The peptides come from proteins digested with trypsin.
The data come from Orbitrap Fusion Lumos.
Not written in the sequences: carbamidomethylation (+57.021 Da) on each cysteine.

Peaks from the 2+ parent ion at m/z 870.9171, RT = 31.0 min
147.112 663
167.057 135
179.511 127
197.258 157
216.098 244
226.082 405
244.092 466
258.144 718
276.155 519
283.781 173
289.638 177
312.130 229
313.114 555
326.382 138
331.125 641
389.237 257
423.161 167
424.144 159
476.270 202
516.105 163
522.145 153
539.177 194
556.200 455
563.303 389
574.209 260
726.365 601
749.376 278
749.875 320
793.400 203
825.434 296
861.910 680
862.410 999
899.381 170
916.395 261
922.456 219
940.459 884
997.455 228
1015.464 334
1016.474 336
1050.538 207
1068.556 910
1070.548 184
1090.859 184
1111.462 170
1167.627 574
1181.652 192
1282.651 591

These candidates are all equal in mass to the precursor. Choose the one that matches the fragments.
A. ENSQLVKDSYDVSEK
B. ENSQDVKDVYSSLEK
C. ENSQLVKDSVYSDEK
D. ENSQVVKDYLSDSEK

ENSQDVKDVYSSLEK, labeled B.

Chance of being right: 0.99
Peak identities: 147.112 is y1, 276.155 is y2, 389.237 is y3, 476.270 is y4, 563.303 is y5, 726.365 is y6, 825.434 is y7, 940.459 is y8, 1068.556 is y9, 1167.627 is y10, 1282.651 is y11, 749.376 is y13++, 244.092 is b2, 331.125 is b3, 574.209 is b5, 916.395 is b8, 1015.464 is b9, 258.144 is y2-H2O, 922.456 is y8-H2O, 1050.538 is y9-H2O, 226.082 is b2-H2O, 313.114 is b3-H2O, 556.200 is b5-H2O, 899.381 is b8-NH3, 997.455 is b9-H2O, 216.098 is a2, 861.910 is parent-H2O++, 862.410 is parent-NH3++, 749.875 is y13++ 13C, 1016.474 is b9 13C